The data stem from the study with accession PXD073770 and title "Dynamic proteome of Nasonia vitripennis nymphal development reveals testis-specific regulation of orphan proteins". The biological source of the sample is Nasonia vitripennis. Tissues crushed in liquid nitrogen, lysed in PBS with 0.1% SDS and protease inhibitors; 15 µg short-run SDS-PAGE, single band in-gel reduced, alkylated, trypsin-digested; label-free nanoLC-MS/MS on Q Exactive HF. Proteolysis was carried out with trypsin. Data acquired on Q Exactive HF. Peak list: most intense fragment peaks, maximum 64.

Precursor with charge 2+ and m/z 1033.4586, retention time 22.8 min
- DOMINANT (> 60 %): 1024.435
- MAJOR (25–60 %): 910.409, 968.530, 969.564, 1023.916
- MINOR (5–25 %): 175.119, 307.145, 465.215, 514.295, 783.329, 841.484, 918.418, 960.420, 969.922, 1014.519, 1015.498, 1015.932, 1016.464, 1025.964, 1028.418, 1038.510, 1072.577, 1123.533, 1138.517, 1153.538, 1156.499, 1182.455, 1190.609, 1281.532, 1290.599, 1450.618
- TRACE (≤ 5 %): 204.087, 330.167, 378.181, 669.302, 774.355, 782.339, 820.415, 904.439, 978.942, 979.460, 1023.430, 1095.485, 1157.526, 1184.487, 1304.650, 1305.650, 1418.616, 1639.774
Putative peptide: ETGSQLC(cam)HDKPGSGFSAC(cam)K
Match confidence: confident
Modifications: carbamidomethylation on C7 and carbamidomethylation on C18 | Precursor mass error: +1.6 ppm | Intensity explained: 26% | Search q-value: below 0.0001 | Protein: Choline transporter-like protein (100120605, A0A7M7G4V8) | Species: Nasonia vitripennis | Measured neutral mass: 2064.903 Da | Order not fixed by the main ion series: E1-T2, G3-L6, P11-S13, G14-F15
Peak annotations:
mz,ion
307.15,y2
378.18,y3
465.22,y4
669.30,y6
910.41,y9
918.42,y17(2+)
960.42,b18(2+)
1028.42,b9
1038.51,y10
1153.54,y11
1156.50,b10
1290.60,y12
1450.62,y13